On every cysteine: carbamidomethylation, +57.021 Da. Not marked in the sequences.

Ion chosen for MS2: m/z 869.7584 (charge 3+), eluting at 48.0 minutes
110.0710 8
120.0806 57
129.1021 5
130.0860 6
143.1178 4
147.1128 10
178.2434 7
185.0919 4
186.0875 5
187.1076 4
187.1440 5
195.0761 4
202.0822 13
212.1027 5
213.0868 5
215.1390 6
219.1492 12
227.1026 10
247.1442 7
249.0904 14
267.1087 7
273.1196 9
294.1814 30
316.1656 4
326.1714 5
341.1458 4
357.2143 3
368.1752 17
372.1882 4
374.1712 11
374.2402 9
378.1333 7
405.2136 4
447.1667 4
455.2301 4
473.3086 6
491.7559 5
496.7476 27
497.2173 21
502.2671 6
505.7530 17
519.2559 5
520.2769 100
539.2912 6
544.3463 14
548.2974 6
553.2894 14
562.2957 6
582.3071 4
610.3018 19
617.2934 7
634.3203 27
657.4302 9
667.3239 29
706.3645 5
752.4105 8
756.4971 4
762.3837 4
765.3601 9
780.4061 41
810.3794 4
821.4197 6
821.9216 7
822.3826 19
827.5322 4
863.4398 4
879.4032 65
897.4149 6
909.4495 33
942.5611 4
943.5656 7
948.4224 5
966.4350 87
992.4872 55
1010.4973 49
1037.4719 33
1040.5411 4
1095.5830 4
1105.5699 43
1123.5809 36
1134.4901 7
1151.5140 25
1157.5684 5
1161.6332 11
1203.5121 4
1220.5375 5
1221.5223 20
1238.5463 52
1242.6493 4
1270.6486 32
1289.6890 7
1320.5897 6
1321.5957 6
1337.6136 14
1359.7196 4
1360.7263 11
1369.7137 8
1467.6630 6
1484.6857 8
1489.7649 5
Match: VMHELGIETLFVSNASGGMNPEFK, 99%
Precursor error: +0.9 ppm
Explained intensity: 85%
Precursor neutral mass: 2606.253 Da
Assignments:
110.0710  imm(H)
120.0806  imm(F)
129.1021  y_1-H2O
130.0860  y_1-NH3
147.1128  y_1
186.0875  internal-NA
187.1076  internal-VS
187.1440  internal-TL-CO
202.0822  internal-SN
212.1027  internal-NP
215.1390  internal-TL
219.1492  internal-FV-CO
227.1026  internal-PE
247.1442  internal-FV
267.1087  internal-HE
273.1196  internal-SNA
294.1814  y_2
341.1458  internal-NPE
368.1752  b_3
372.1882  internal-VSNA
374.1712  internal-PEF
405.2136  y_3-H2O
455.2301  b_8²⁺
496.7476  b_9-H2O²⁺
497.2173  b_4
502.2671  y_4-H2O
505.7530  b_9²⁺
520.2769  y_4
553.2894  b_10-H2O²⁺
562.2957  b_10²⁺
582.3071  a_5
610.3018  b_5
617.2934  y_5-NH3
634.3203  y_5
667.3239  b_6
752.4105  a_7
765.3601  y_6
780.4061  b_7
821.4197  b_15²⁺
821.9216  b_15²⁺+i
822.3826  y_7
879.4032  y_8
909.4495  b_8
948.4224  y_9-H2O
966.4350  y_9
992.4872  b_9-H2O
1010.4973  b_9
1037.4719  y_10
1095.5830  a_10
1105.5699  b_10-H2O
1123.5809  b_10
1134.4901  y_11-NH3
1151.5140  y_11
1220.5375  y_12-H2O
1221.5223  y_12-NH3
1238.5463  y_12
1242.6493  a_11
1270.6486  b_11
1320.5897  y_13-NH3
1321.5957  y_13-NH3+i
1337.6136  y_13
1369.7137  b_12
1467.6630  y_14-NH3
1484.6857  y_14

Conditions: The origin of the sample is Prevotella intermedia ATCC 25611 = DSM 20706. Conditions of this sample: strain: ATCC 25611. Enzyme: trypsin. The fragmentation method was HCD, and the measurements were made on Orbitrap Fusion Lumos.